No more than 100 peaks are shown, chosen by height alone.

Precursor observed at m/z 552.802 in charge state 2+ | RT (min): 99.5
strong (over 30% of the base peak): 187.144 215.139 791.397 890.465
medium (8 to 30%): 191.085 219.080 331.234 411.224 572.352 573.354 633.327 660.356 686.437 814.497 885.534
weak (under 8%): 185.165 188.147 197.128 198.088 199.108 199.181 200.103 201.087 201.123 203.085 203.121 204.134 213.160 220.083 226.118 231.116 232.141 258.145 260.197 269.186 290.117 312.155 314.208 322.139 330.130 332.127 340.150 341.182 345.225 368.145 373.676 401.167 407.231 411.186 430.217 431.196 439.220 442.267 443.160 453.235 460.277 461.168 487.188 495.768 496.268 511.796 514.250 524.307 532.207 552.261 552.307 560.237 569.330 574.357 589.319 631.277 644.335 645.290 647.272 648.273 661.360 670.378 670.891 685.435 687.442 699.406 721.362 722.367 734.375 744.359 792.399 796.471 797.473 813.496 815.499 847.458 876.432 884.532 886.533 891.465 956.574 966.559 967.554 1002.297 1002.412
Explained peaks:
185.165 → internal LV-CO
187.144 → a2
188.147 → a2 isotope
197.128 → b2-H2O
201.087 → internal AE
203.085 → internal MA
203.121 → internal VM-CO
213.160 → internal LV
215.139 → b2
231.116 → internal VM
260.197 → y2
314.208 → b3
330.130 → internal AEE
331.234 → y3
332.127 → internal MAE
401.167 → internal AEEA
431.196 → internal VMAE
442.267 → y4-H2O
460.277 → y4
461.168 → internal MAEE
589.319 → y5
660.356 → y6
661.360 → y6 isotope
791.397 → y7
792.399 → y7 isotope
890.465 → y8
891.465 → y8 isotope
Putative peptide: TLVMAEEALK
Conf.: 99%
Alternative assignments: n/a
Modifications: none
Molecular formula: C48H85N11O16S
Calculated monoisotopic mass: 1103.5896 Da
Explained intensity: 57%
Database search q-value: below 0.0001
Source protein: Small ribosomal subunit protein uS2 (rpsB, Q8KBK6)
Position in protein: 47-56
Observed mass: 1103.589 Da
Order taken from the database: T1-L2, L9-K10
Looks chimeric with: M(ox)AAQIANVLR, charge 2, m/z 551.81; its peaks: b2 219.080, b3 290.117, y5 572.352, y6 685.435, y7 813.496, y8 884.532

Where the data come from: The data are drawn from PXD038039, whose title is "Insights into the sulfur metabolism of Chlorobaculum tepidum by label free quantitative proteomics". Material from Chlorobaculum tepidum TLS was analysed. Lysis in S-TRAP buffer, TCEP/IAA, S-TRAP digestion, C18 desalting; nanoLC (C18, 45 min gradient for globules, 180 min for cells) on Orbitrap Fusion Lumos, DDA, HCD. Conditions of this sample: material: whole cell lysate; time: 40 hours post incubation. For digestion, trypsin was used. The experiment used HCD for fragmentation.